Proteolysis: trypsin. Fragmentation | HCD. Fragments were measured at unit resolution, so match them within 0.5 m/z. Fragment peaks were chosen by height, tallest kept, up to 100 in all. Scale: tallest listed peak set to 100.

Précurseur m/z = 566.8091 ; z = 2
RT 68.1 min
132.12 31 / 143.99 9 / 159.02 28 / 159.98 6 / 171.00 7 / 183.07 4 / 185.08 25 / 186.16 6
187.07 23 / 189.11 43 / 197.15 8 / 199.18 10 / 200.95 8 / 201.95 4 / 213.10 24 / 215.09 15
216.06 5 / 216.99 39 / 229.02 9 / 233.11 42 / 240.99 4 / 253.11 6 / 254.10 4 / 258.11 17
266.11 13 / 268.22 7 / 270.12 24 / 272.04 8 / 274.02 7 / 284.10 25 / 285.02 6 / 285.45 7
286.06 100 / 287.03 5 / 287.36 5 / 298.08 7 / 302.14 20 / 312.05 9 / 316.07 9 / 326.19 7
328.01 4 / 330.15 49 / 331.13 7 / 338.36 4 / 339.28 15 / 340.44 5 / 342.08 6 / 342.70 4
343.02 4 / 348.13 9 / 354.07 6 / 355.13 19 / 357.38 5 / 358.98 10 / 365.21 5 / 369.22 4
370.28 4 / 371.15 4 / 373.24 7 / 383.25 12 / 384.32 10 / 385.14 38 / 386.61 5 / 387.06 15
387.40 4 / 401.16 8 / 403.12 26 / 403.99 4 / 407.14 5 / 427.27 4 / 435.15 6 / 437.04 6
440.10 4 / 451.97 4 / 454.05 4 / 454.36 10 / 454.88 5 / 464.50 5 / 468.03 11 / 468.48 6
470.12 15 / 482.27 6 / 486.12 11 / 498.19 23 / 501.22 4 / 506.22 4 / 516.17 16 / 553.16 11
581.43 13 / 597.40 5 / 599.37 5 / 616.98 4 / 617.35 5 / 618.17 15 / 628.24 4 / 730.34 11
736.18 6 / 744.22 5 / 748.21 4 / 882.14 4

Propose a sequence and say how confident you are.
1. GDIVLTSVDTL: firm

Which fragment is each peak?
132.12  y1
233.11  y2
348.13  y3
286.06  b3
385.14  b4
498.19  b5
599.37  b6
215.09  y2-H2O
330.15  y3-H2O
516.17  y5-H2O
617.35  y6-H2O
730.34  y7-H2O
258.11  a3